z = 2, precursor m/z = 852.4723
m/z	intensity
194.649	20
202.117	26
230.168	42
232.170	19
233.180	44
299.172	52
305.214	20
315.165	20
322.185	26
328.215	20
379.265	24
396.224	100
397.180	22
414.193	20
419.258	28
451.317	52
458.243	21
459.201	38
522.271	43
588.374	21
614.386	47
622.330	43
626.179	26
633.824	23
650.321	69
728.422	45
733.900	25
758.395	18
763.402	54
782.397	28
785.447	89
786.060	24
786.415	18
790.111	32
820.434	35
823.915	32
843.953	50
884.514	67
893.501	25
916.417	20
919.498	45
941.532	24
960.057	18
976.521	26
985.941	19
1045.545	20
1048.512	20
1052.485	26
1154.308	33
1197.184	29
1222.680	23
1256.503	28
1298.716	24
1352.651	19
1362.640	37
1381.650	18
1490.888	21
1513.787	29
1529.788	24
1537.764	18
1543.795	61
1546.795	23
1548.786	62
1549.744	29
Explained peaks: 299.172 is GQL internal; 305.214 is cleaved tag; 451.317 is y1; 522.271 is b2; 614.386 is y2; 622.330 is a3; 650.321 is b3; 728.422 is y3; 763.402 is b4; 785.447 is y4; 820.434 is b5; 843.953 is precursor-NH3²⁺; 884.514 is y5; 919.498 is b6; 941.532 is y6; 976.521 is b7; 1222.680 is y9-NH3
Top hit: (+304.21)-C(+57.02)GQLGVGNYK(+304.21) [very high]
Modified residues: a TMTpro tag on the N-terminus, carbamidomethylation on C1 and a TMTpro tag on K10
Molecular formula: C62[13C]14H124N16[15N]4O21S
Monoisotopic mass: 1702.9322 Da
Protein match: Serine/threonine-protein kinase Nek9 (NEK9, Q8TD19)
Taxon: Homo sapiens
Precursor neutral mass: 1702.930 Da

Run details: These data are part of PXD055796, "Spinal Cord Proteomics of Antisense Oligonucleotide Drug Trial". The sample originates from Homo sapiens. Sample details: run type: fraction series; material: spinal cord tissue; extract: high-pH reversed-phase peptide fraction; fraction: 05. Protein digestion was performed with trypsin. Precursors were fragmented using HCD; instrument: Orbitrap Astral.